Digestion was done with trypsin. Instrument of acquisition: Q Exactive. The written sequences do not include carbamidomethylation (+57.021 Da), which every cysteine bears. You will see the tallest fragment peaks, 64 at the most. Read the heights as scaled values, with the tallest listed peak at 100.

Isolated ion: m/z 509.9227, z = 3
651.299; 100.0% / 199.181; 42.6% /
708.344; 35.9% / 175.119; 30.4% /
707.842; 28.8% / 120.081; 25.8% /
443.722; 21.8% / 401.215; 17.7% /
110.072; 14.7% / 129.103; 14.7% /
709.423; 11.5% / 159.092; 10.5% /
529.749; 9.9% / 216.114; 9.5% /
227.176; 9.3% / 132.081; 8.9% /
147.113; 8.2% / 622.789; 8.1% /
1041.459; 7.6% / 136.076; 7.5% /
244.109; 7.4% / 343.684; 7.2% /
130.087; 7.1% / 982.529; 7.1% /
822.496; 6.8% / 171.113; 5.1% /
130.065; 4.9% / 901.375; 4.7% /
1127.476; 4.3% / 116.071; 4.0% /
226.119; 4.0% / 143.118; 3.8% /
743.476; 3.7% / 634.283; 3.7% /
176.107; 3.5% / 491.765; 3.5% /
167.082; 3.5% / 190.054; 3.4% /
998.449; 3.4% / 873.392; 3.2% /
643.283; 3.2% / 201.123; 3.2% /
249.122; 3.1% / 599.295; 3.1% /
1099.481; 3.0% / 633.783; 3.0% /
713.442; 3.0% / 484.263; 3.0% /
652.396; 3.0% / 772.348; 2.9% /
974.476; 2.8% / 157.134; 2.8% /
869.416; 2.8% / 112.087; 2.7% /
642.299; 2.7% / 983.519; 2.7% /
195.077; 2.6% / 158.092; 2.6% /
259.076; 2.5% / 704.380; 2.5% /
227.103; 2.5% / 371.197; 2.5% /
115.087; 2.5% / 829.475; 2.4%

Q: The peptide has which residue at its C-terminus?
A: Residue: arginine (R).

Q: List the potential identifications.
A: ILGWGDAEREPER
Reliability: confident, 99%

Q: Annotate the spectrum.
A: 112.09 = R-NH3 immonium, 143.12 = int LG-CO, 158.09 = y1-NH3, 159.09 = W immonium, 171.11 = int LG, 175.12 = y1, 199.18 = a2, 216.11 = int GW-CO, 227.10 = int EP, 227.18 = b2, 244.11 = int GW, 343.68 = y5++, 401.22 = y3, 443.72 = y7++, 529.75 = y9++, 622.79 = y10++, 642.30 = y11-H2O++, 651.30 = y11++, 707.84 = y12++, 708.34 = y12++ iso1, 869.42 = y7-NH3, 1041.46 = y9-NH3

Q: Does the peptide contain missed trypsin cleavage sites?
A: 1, C-terminal to R9.